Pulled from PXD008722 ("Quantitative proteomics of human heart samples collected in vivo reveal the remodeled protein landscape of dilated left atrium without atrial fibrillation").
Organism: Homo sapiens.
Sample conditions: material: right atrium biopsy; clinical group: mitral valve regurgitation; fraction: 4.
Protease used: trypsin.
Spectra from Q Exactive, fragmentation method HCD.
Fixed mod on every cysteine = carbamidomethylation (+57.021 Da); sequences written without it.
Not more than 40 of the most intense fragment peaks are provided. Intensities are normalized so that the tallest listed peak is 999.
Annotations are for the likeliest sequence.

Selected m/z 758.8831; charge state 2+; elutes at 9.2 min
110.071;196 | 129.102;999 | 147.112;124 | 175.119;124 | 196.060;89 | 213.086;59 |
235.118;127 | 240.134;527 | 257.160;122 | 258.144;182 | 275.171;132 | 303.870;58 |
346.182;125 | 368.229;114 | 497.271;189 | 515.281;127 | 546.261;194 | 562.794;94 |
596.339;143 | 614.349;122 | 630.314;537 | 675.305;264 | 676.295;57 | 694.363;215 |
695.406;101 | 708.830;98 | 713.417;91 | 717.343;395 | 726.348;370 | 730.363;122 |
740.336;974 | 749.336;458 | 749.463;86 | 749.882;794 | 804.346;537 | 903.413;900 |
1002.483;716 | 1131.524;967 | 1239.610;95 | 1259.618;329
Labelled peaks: 175.12 is y1; 346.18 is y3; 546.26 is y5; 675.31 is y6; 804.35 is y7; 903.41 is y8; 1002.48 is y9; 1131.52 is y10; 1259.62 is y11; 630.31 is y11 2+; 694.36 is y12 2+; 258.14 is b2; 515.28 is b4; 614.35 is b5; 713.42 is b6; 240.13 is b2-H2O; 368.23 is b3-H2O; 497.27 is b4-H2O; 596.34 is b5-H2O; 695.41 is b6-H2O; 749.88 is p-H2O 2+
Peptide: EKKEVVEEAENGR
Confidence: 0.99
Mods: none
Calculated mass: 1515.7529 Da
Explained intensity: 61%
Bond coverage: 10 of 12
Precursor neutral mass: 1515.752 Da